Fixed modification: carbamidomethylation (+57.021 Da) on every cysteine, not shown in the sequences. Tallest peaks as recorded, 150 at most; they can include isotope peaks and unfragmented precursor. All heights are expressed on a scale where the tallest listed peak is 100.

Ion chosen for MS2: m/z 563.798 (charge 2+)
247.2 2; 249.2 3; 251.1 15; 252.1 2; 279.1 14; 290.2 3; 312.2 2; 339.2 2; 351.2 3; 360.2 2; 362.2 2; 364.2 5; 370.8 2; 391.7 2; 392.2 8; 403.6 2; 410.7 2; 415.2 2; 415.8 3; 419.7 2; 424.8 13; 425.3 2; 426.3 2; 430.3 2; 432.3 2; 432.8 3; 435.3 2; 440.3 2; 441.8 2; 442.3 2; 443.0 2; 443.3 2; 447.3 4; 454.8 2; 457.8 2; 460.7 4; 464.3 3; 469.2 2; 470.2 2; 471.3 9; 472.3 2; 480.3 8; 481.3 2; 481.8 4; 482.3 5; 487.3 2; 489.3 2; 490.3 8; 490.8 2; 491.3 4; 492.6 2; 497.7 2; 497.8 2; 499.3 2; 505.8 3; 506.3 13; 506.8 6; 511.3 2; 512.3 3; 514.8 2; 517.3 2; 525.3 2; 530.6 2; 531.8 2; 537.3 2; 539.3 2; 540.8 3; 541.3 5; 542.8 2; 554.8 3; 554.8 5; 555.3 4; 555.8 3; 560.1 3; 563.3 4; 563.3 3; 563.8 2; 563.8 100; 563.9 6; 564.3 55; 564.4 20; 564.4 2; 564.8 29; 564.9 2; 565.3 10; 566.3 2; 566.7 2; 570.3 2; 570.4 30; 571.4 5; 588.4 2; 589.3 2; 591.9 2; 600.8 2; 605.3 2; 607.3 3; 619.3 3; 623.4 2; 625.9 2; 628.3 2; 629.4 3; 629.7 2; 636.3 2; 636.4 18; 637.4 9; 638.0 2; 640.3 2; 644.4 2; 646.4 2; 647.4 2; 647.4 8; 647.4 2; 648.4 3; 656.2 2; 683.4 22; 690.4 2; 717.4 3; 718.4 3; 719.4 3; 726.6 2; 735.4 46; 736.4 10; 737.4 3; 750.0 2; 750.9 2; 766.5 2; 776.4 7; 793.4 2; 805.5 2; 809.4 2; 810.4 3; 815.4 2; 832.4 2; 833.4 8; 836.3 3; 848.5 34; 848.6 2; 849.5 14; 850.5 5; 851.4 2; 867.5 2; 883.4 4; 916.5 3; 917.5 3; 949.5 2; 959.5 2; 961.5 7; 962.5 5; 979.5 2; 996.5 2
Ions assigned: 351.2 = y3+, 480.3 = y4+, 636.4 = y5+, 735.4 = y6+, 848.5 = y7+, 424.8 = y7++, 506.3 = y8++, 279.1 = b2+, 392.2 = b3+, 647.4 = b5+, 776.4 = b6+, 833.4 = b7+, 961.5 = b8+, 717.4 = y6-H2O+, 629.4 = b5-H2O+, 815.4 = b7-H2O+, 251.1 = a2+, 364.2 = a3+, 554.8 = p-H2O++, 481.3 = y4+ 13C, 637.4 = y5+ 13C, 736.4 = y6+ 13C, 962.5 = b8+ 13C
Top candidate: DYIVREGKF (0.99)
Modifications: none | Monoisotopic mass: 1125.5819 Da | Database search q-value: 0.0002 | Protein: Prostaglandin E synthase 2 (PTGES2, Q9H7Z7) | Location: 262-270 | Protein's organism: Homo sapiens | Order taken from the database: none

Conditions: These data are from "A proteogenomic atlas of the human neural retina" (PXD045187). The sample is from Homo sapiens. Sample conditions: material: neural retina; clinical group: healthy (no visual impairment). Digestion: chymotrypsin. The experiment used timsTOF Pro 2 as its mass spectrometer. Fragment tolerance: 0.5 m/z.